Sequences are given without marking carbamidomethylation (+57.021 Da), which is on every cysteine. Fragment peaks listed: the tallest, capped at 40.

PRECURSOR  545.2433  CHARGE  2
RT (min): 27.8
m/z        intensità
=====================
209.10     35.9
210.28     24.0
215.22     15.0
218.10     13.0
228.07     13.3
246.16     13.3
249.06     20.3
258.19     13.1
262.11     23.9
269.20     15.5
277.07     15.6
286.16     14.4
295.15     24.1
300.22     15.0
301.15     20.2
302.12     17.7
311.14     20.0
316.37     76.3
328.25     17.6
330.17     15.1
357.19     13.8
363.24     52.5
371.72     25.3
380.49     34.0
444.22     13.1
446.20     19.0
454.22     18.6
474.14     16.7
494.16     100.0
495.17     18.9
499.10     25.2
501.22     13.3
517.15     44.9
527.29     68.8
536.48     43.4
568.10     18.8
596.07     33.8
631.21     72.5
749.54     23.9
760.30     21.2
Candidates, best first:
#1 [Gln->pyro-Glu]-QAFEHMTSR: 99%
PTMs: cyclisation to pyroglutamate on the N-terminus | Intensity explained: 46% | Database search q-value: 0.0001 | Source protein: Nuclease SbcCD subunit D (sbcD, P23479) | Position in protein: 161-169 | Precursor neutral mass: 1088.472 Da
Peak annotations:
ion	m/z
y2	262.11
y5^2	316.37
b3	330.17
y3	363.24
y6^2	380.49
y7^2	454.22
y4	494.16
y4 M+1	495.17
parent-18^2	536.48
b5	596.07
y5	631.21
y6	760.30

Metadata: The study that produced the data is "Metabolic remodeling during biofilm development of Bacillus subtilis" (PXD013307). The sample was prepared from Bacillus subtilis subsp. subtilis NCIB 3610 = ATCC 6051 = DSM 10. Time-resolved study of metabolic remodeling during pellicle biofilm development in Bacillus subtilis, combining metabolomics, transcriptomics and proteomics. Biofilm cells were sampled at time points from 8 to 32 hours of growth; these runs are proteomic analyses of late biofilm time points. Recorded for this sample: strain: NCIB 3610; material: pellicle biofilm cells; time: 28 h. Peptides were generated by digestion with trypsin. Acquired with HCD fragmentation. Fragment masses are of low resolution, good to about 0.5 m/z.